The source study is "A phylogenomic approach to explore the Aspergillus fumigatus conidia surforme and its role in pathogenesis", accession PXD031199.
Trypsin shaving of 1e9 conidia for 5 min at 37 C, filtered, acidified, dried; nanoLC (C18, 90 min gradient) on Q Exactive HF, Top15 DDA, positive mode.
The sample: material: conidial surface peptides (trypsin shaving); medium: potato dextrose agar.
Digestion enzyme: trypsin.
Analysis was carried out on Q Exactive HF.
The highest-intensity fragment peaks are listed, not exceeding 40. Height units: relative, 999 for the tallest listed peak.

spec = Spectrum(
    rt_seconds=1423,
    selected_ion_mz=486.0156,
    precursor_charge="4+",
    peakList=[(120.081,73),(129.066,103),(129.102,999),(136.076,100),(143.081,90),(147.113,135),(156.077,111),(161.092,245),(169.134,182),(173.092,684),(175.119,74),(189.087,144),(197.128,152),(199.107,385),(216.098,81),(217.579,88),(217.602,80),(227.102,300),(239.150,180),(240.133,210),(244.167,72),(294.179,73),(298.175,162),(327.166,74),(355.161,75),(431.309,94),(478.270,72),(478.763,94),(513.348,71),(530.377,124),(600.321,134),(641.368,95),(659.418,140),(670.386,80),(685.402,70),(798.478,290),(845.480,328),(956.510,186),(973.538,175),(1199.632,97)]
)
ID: TSQKPVTPEQGEEVRKK
ID confidence: 99%
Modifications: none; Precursor error: +0.3 ppm; Measured neutral mass: 1940.033 Da; Order taken from the database: T1-S2, Q3-V6, P8-E9, G11-E12, R15-K16
Peak annotations: 129.102 is y1-H2O, 147.113 is y1, 161.092 is a2, 189.087 is b2, 298.175 is int PVT, 355.161 is int PEQ, 431.309 is y3, 478.270 is y8-H2O^2, 478.763 is y8-NH3^2, 513.348 is y4-NH3, 530.377 is y4, 600.321 is y10^2, 641.368 is b6, 659.418 is y5, 845.480 is y7, 956.510 is y8-NH3, 973.538 is y8, 1199.632 is y10